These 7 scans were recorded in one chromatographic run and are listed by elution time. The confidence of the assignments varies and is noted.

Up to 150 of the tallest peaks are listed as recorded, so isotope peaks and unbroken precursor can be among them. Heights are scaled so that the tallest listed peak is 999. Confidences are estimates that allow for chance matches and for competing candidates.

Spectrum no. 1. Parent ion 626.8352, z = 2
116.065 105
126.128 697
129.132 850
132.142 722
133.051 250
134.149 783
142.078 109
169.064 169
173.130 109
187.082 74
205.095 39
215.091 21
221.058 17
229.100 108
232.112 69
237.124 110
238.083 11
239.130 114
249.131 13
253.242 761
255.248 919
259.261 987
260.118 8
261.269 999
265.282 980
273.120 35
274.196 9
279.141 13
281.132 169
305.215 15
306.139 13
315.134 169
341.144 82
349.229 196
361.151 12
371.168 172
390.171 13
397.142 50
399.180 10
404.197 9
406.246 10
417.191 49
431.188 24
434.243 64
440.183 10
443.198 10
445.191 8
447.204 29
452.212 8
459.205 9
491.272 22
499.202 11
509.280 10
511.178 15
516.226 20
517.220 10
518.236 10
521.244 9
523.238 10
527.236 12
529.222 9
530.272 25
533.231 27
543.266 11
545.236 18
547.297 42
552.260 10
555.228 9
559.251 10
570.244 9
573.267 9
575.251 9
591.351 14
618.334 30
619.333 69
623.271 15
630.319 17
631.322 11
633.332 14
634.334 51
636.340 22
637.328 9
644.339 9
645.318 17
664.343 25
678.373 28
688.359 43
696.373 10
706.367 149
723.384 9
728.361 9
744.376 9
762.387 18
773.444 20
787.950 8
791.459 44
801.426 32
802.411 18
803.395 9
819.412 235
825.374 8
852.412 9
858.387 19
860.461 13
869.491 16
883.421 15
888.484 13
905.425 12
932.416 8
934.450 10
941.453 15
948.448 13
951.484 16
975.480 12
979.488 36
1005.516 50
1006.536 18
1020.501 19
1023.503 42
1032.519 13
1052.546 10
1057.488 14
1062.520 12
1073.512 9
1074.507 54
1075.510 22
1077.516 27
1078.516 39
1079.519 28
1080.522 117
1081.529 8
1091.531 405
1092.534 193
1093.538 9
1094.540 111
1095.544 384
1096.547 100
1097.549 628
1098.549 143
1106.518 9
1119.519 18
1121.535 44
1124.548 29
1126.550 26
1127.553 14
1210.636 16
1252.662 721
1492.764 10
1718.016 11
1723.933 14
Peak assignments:
- 547.297: y4
- 634.334: y5 +S
- 762.387: y6 +Q
- 819.412: y7 +G
- 491.272: b2 +(+304.21)-EG
- 619.333: b3 +Q
- 706.367: b4 +S
- 979.488: b6 +IC(+57.02)
- 417.191: y3-NH3
- 530.272: y4-NH3
- 744.376: y6-H2O
- 688.359: b4-H2O
- 801.426: b5-H2O
- 802.411: b5-NH3
- 591.351: a3
- 678.373: a4
- 951.484: a6
- 618.334: precursor-NH3++
- 1252.662: precursor
- 305.215: intact tag
- 126.128: reporter
- 129.132: reporter
- 132.142: reporter
- 134.149: reporter
Leading candidate: (+304.21)-EGQSIC(+57.02)VR
How sure: 90%
Competing matches: -
Monoisotopic mass: 1251.6566 Da; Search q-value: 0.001

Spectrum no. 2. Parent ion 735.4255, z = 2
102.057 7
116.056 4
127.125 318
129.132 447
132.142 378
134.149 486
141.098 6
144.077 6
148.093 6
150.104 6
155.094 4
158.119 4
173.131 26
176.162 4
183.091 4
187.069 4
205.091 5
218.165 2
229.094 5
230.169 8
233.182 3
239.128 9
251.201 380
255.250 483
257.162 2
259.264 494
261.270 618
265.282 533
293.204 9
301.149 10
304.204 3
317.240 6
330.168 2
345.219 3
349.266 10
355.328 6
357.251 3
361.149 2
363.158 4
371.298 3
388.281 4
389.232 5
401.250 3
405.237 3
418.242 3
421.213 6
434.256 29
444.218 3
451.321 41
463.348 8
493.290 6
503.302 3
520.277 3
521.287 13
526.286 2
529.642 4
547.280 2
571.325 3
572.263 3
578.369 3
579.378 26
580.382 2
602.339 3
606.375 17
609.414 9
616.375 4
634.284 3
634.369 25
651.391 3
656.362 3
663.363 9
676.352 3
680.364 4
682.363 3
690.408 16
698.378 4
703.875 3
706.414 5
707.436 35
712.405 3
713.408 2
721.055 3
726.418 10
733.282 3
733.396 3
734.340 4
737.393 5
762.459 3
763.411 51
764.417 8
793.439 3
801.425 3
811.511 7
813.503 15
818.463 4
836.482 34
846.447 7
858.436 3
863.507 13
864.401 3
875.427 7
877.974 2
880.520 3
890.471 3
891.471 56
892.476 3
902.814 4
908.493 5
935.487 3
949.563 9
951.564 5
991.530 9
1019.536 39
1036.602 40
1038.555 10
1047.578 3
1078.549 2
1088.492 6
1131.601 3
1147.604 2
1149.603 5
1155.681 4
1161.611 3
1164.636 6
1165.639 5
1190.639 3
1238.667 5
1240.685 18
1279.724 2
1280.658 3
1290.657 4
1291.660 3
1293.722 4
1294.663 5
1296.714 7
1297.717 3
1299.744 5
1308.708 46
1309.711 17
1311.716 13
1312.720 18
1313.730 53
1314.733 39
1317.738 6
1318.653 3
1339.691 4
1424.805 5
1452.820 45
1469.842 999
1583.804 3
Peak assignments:
- 451.321: y1 +K(+304.21)
- 579.378: y2 +Q
- 707.436: y3 +Q
- 836.482: y4 +E
- 949.563: y5 +L
- 1036.602: y6 +S
- 434.256: b1 +(+304.21)-E
- 521.287: b2 +S
- 634.369: b3 +L
- 763.411: b4 +E
- 891.471: b5 +Q
- 1019.536: b6 +Q
- 690.408: y3-NH3
- 818.463: y4-H2O
- 493.290: a2
- 606.375: a3
- 991.530: a6
- 726.418: precursor-H2O++
- 1469.842: precursor
- 127.125: reporter
- 129.132: reporter
- 132.142: reporter
- 134.149: reporter
- 580.382: y2 isotope
- 764.417: b4 isotope
- 892.476: b5 isotope
Leading candidate: (+304.21)-ESLEQQK(+304.21)
How sure: 90%
Competing matches: -
Monoisotopic mass: 1468.8383 Da; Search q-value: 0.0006

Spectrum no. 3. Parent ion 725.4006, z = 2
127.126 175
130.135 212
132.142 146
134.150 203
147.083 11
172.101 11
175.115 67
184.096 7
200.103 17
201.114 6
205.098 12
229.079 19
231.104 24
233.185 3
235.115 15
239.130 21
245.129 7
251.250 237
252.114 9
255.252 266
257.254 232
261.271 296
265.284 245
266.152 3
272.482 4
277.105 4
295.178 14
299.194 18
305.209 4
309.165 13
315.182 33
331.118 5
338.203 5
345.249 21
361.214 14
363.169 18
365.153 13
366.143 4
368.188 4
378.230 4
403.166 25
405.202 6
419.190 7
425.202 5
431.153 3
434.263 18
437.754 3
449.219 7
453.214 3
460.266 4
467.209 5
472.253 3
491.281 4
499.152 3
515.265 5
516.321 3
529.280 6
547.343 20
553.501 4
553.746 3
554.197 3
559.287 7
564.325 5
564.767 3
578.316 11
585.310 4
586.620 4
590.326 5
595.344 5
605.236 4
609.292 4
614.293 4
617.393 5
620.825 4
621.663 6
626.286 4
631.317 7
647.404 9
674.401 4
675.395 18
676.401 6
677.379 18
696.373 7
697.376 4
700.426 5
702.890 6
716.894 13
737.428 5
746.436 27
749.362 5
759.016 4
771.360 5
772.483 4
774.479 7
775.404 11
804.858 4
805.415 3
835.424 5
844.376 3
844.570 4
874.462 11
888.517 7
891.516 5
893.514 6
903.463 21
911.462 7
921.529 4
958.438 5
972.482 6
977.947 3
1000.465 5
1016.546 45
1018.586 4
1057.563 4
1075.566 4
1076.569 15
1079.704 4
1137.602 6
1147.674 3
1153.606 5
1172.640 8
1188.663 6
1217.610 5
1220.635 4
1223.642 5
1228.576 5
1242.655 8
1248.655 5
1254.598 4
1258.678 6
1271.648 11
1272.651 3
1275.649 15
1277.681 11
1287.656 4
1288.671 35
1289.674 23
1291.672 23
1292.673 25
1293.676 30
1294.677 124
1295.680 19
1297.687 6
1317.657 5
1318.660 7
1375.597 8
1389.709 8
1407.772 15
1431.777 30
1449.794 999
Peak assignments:
- 775.404: y7
- 903.463: y8 +Q
- 1016.546: y9 +L
- 547.343: b2 +(+304.21)-EL
- 675.395: b3 +Q
- 746.436: b4 +A
- 1075.566: b7 +QNS
- 1188.663: b8 +L
- 559.287: y5-NH3
- 1057.563: b7-H2O
- 647.404: a3
- 716.894: precursor-NH3++
- 1449.794: precursor
- 127.126: reporter
- 130.135: reporter
- 132.142: reporter
- 134.150: reporter
- 676.401: b3 isotope
Leading candidate: (+304.21)-ELQAQNSLSR
How sure: 90%
Competing matches: -
Monoisotopic mass: 1448.7908 Da; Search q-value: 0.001

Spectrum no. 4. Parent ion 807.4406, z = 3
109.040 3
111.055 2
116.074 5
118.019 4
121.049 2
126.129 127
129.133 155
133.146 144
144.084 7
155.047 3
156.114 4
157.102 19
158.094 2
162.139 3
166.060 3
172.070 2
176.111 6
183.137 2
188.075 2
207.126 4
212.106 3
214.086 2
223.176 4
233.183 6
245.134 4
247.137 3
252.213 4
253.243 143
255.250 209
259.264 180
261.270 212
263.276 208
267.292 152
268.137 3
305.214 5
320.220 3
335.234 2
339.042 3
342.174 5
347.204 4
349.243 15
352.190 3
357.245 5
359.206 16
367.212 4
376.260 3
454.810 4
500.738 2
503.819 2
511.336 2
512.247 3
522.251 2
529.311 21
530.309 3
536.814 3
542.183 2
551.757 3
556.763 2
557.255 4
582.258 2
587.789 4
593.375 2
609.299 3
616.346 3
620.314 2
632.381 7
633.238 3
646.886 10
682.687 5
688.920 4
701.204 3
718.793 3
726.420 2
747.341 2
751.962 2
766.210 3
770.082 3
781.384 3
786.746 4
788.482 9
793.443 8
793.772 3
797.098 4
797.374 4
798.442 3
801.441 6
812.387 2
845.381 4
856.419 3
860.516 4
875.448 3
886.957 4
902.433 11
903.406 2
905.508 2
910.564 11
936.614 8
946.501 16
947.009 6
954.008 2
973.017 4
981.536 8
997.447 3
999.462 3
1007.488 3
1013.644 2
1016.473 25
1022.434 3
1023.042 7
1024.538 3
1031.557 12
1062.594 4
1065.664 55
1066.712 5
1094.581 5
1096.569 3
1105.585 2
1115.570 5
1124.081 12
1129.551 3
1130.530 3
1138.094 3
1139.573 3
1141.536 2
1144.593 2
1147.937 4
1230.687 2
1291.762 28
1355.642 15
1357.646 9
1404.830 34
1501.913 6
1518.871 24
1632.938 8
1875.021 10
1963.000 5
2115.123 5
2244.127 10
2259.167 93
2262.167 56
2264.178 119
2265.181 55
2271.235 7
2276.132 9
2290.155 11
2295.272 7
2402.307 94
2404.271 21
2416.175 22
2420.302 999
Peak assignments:
- 359.206: y3 +PSR
- 529.311: y5 +AV
- 902.433: y10
- 1016.473: y11 +N
- 1129.551: y12 +L
- 1355.642: y14 +PE
- 1023.042: y17++ +K(+304.21)QE
- 936.614: b3 +(+304.21)-AK(+304.21)Q
- 1065.664: b4 +E
- 1291.762: b6 +PE
- 1404.830: b7 +L
- 1518.871: b8 +N
- 1632.938: b10 +GG
- 946.501: b13++ +SGD
- 1963.000: b14 +A
- 1031.557: b15++ +V
- 158.094: y1-NH3
- 342.174: y3-NH3
- 999.462: y11-NH3
- 556.763: y12-NH3++
- 973.017: b14-H2O++
- 801.441: precursor-H2O+++
- 2420.302: precursor
- 305.214: intact tag
- 126.129: reporter
- 129.133: reporter
- 133.146: reporter
- 947.009: b13++ isotope
Leading candidate: (+304.21)-AK(+304.21)QEPELNGGSGDAVPSR
How sure: 90%
Competing matches: -
Monoisotopic mass: 2419.2952 Da; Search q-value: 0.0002

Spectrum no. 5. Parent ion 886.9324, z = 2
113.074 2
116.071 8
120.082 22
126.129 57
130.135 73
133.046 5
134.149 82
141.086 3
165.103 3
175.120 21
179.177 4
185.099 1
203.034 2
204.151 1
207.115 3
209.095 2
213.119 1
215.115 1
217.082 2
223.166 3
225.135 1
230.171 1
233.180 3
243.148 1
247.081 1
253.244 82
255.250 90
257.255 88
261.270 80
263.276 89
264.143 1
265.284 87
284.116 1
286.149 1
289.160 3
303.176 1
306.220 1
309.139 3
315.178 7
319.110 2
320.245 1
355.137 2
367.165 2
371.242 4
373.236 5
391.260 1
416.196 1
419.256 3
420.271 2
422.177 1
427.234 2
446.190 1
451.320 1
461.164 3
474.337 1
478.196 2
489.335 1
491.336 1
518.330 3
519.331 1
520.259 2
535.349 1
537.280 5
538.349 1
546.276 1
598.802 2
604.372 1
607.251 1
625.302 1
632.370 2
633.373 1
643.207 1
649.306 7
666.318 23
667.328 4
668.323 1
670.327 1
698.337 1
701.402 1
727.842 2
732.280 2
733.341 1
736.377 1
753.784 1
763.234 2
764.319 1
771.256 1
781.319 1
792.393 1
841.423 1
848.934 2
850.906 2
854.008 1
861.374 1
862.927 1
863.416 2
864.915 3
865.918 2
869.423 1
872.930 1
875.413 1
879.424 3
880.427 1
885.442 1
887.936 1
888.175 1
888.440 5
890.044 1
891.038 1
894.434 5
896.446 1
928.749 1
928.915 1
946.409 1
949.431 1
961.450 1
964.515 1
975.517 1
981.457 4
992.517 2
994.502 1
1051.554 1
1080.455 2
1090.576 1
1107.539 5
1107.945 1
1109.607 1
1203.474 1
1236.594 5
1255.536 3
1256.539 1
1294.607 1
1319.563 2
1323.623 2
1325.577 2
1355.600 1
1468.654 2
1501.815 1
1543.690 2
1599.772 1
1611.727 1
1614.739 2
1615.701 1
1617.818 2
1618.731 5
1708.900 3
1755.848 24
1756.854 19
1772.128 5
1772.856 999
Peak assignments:
- 175.120: y1 +R
- 303.176: y2 +Q
- 537.280: y4 +SF
- 666.318: y5 +E
- 894.434: y7 +ID
- 981.457: y8 +S
- 1255.536: y10 +NC(+57.02)
- 419.256: b1 +(+304.21)-N
- 518.330: b2 +V
- 632.370: b3 +N
- 792.393: b4 +C(+57.02)
- 879.424: b5 +S
- 992.517: b6 +I
- 1107.539: b7 +D
- 1236.594: b8 +E
- 1323.623: b9 +S
- 286.149: y2-NH3
- 520.259: y4-NH3
- 649.306: y5-NH3
- 764.319: y6-NH3
- 391.260: a1
- 604.372: a3
- 964.515: a6
- 1772.856: precursor
- 120.082: imm F
- 126.129: reporter
- 130.135: reporter
- 134.149: reporter
- 519.331: b2 isotope
- 633.373: b3 isotope
- 880.427: b5 isotope
- 1256.539: y10 isotope
Leading candidate: (+304.21)-NVNC(+57.02)SIDESFQR
How sure: 60%
Competing matches: something unlisted, 40%

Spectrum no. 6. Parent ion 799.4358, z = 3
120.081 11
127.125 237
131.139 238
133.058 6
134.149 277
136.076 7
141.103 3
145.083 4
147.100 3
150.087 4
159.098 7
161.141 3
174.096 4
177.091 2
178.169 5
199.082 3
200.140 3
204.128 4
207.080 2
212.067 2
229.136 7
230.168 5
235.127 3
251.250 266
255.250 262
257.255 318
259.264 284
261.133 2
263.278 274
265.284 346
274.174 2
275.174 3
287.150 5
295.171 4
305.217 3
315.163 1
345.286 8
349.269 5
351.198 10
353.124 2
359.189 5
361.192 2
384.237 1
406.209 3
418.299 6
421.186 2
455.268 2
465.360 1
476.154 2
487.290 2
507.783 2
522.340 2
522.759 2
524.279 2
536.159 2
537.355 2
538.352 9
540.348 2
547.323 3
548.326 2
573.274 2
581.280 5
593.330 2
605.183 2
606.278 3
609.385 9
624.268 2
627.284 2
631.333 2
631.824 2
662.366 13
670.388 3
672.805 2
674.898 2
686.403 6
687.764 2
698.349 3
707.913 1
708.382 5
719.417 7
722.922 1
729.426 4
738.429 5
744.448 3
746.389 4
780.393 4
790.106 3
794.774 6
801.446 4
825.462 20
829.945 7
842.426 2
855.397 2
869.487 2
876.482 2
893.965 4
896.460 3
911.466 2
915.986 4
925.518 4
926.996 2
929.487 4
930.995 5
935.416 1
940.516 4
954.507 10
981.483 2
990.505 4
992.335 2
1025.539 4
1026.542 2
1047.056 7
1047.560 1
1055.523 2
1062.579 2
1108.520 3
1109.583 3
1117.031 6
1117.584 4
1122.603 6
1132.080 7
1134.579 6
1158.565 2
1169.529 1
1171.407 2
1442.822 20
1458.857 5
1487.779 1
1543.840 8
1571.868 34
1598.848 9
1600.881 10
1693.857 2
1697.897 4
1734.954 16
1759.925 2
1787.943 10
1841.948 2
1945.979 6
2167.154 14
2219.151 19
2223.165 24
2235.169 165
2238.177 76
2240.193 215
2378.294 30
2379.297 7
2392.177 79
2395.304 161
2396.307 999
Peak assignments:
- 538.352: y2 +SK(+304.21)
- 609.385: y3 +A
- 738.429: y4 +E
- 825.462: y5 +S
- 954.507: y6 +E
- 1025.539: y7 +A
- 729.426: y8++ +K(+304.21)
- 1734.954: y10 +YN
- 418.299: b1 +(+304.21)-L
- 662.366: b3 +ED
- 686.403: b6++ +YNK(+304.21)
- 1442.822: b7 +A
- 1571.868: b8 +E
- 829.945: b9++ +S
- 1787.943: b10 +E
- 1945.979: b12 +AS
- 981.483: y12-NH3++
- 1841.948: b11-NH3
- 2396.307: precursor
- 136.076: imm Y
- 305.217: intact tag
- 127.125: reporter
- 131.139: reporter
- 134.149: reporter
- 1026.542: y7 isotope
Leading candidate: (+304.21)-LEDYNK(+304.21)AESEASK(+304.21)
How sure: 90%
Competing matches: -
Monoisotopic mass: 2395.3053 Da; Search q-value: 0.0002

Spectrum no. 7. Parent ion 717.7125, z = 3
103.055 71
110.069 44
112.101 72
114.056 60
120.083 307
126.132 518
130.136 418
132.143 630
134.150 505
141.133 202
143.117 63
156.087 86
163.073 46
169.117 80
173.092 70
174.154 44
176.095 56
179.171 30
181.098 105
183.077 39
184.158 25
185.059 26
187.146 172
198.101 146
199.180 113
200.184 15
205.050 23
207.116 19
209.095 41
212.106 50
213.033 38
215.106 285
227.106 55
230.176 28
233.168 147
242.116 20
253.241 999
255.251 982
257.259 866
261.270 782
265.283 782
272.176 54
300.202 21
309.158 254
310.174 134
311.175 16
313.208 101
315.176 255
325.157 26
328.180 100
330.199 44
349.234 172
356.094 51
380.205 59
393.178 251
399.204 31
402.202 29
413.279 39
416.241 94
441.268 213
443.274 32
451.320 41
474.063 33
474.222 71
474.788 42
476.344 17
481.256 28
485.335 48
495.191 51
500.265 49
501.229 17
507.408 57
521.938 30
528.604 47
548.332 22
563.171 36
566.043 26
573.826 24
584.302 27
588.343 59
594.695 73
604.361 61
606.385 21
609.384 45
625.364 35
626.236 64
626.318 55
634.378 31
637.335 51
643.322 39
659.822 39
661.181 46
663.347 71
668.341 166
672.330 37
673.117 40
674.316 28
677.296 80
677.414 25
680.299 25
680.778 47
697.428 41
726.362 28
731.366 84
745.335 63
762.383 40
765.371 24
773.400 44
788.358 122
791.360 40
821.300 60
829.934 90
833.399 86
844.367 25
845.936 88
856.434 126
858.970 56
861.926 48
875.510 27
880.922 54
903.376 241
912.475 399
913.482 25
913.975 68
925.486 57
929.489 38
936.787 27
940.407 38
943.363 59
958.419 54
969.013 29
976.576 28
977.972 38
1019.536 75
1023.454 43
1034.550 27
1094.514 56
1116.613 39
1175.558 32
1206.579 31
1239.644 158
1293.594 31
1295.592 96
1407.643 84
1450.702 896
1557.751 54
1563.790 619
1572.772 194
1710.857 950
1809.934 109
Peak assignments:
- 674.316: y6
- 788.358: y7 +N
- 903.376: y8 +D
- 668.341: y9++ +K(+304.21)
- 1450.702: y10 +D
- 1563.790: y11 +I
- 1710.857: y12 +F
- 912.475: y13++ +I
- 969.013: y14++ +L
- 1019.536: y15++ +T
- 114.056: b1 +(+42.01)-A
- 215.106: b2 +T
- 328.180: b3 +L
- 441.268: b4 +I
- 588.343: b5 +F
- 399.204: y4-NH3
- 659.822: y9-NH3++
- 773.400: y11-H2O++
- 310.174: b3-H2O
- 120.083: imm F
- 126.132: reporter
- 130.136: reporter
- 132.143: reporter
- 134.150: reporter
- 311.175: b3-H2O isotope
Leading candidate: (+42.01)-ATLIFIDK(+304.21)DNEEPGSR
How sure: 99%
Competing matches: -
Monoisotopic mass: 2150.1180 Da; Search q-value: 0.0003

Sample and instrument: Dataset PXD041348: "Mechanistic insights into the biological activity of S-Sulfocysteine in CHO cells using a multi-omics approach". Sampled organism(s): Cricetulus griseus. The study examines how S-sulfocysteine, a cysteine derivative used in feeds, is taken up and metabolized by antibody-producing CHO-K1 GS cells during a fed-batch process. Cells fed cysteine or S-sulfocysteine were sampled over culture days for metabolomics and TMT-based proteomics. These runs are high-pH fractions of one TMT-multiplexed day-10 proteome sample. Experimental condition: run type: fraction series; strain: CHO-K1 GS; material: cells; extract: tryptic peptides, high pH reversed-phase fraction; fraction: fraction 2. The digest was prepared with trypsin. Spectrometer: timsTOF Pro.